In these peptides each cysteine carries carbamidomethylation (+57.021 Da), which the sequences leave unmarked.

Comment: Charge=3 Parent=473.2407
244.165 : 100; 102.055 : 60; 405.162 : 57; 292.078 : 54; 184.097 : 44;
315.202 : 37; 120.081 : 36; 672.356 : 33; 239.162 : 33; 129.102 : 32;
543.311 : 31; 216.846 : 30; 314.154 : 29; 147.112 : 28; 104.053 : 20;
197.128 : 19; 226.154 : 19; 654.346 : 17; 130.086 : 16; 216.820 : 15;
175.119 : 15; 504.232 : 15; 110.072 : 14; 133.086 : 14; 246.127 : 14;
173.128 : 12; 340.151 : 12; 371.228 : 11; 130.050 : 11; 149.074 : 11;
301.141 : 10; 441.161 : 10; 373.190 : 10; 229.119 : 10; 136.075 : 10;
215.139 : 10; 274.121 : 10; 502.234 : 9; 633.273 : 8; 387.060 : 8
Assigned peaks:
* 147.112 = y1 +K
* 244.165 = y2 +P
* 315.202 = y3 +A
* 543.311 = y4 +K[Succinyl]
* 672.356 = y5 +E
* 292.078 = b2 +MC
* 405.162 = b3 +L
* 504.232 = b4 +V
* 633.273 = b5 +E
* 129.102 = y1-H2O
* 130.086 = y1-NH3
* 226.154 = y2-H2O
* 654.346 = y5-H2O
* 229.119 = int VE
* 246.127 = int CL-CO
* 274.121 = int CL
* 373.190 = int CLV
* 502.234 = int CLVE
* 102.055 = E immonium
* 104.053 = M immonium
Suggested sequence: MCLVEIEK[Succinyl]APK (99%)
Modifications: succinylation on K8
Monoisotopic mass: 1416.6993 Da
Precursor mass error: +0.7 ppm
Explained intensity: 62%
Bond coverage: 9 of 10
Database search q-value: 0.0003
Protein: NADH-ubiquinone oxidoreductase 75 kDa subunit, mitochondrial (Ndufs1, Q91VD9)
Protein positions: 77-87
Neutral mass: 1416.700 Da

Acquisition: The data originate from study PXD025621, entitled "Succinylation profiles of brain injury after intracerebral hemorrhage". The material is from Mus musculus. Conditions of this sample: strain: C57BL/6; material: brain tissue; treatment: sham (saline injection); time: 3 days after surgery; extract: succinyllysine-enriched peptides. The enzyme used for digestion was trypsin. The mass spectrometer used was Q Exactive HF, with HCD as the fragmentation method.